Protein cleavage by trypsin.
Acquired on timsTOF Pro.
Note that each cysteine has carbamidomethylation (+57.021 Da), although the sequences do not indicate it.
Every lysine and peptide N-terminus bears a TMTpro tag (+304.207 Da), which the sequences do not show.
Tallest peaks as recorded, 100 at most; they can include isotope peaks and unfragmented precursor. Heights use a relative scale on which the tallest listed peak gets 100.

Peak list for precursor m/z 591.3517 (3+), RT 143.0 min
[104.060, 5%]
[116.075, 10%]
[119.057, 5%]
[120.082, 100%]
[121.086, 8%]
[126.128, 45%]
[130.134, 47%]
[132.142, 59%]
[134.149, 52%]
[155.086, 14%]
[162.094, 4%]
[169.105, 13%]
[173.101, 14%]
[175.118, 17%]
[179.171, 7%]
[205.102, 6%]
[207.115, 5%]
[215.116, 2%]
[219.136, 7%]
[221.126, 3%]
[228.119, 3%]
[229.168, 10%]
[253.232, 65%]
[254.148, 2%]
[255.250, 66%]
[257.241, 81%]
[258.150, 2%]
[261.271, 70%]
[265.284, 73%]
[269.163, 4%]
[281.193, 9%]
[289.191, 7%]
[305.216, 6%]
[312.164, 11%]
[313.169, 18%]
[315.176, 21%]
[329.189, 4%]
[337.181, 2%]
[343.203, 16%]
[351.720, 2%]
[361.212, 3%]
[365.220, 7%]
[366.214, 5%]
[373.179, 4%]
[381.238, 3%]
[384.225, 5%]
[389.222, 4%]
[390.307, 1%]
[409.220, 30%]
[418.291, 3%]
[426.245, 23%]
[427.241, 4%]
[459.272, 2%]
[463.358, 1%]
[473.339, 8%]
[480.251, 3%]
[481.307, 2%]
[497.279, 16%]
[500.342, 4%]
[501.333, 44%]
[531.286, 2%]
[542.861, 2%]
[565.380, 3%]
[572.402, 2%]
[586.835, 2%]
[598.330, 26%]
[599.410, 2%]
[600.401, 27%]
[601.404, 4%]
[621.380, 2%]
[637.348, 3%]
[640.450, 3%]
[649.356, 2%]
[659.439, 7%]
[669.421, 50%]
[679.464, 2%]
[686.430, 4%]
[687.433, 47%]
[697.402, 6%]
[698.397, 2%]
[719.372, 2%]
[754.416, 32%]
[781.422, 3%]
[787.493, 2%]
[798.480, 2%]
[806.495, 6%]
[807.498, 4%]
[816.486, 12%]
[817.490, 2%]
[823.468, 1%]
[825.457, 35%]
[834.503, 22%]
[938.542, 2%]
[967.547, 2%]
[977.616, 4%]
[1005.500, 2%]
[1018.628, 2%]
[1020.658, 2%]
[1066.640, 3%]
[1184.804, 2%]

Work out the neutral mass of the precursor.
Take the m/z, subtract 1.00728, multiply what remains by 3, and you get 1771.033 Da.

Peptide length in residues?
It has 15 residues.

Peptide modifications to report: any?
None.

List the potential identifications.
PVVSFIAGVTAPPGR [firm]

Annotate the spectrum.
mz,ion
175.118,y1
329.189,y3
426.245,y4
497.279,y5
598.330,y6
697.402,y7
754.416,y8
825.457,y9
938.542,y10
586.835,y12++
501.333,b2
600.401,b3
687.433,b4
834.503,b5
1018.628,b7
215.116,y2-NH3
312.164,y3-NH3
409.220,y4-NH3
480.251,y5-NH3
669.421,b4-H2O
816.486,b5-H2O
473.339,a2
572.402,a3
659.439,a4
120.082,immonium F
305.216,intact tag
126.128,reporter ion
130.134,reporter ion
132.142,reporter ion
134.149,reporter ion
121.086,immonium F isotope
601.404,b3 isotope
817.490,b5-H2O isotope

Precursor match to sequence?
From the calculated m/z, 591.3512, an error of +0.9 ppm follows.